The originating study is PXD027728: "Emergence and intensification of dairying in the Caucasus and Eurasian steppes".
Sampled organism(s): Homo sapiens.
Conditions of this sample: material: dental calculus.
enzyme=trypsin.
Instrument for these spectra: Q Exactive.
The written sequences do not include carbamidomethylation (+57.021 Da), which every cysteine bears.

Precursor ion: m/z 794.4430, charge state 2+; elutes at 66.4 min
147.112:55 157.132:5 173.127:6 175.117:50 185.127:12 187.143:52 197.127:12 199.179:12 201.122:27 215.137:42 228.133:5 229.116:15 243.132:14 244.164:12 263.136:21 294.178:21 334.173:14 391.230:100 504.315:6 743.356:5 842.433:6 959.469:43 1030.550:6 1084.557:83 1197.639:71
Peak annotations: 391.230 [y3] | 1084.557 [b10] | 1197.639 [b11] | 147.112 [y1] | 215.137 [internal LE-CO] | 201.122 [internal Q[Deamidated]V-CO] | 294.178 [y2] | 229.116 [internal Q[Deamidated]V] | 243.132 [internal LE] | 504.315 [y4] | 842.433 [b8] | 743.356 [b7]
Proposed peptide: RVAEGTQ[Deamidated]VLELPFK - favoured
Neutral mass: 1586.871 Da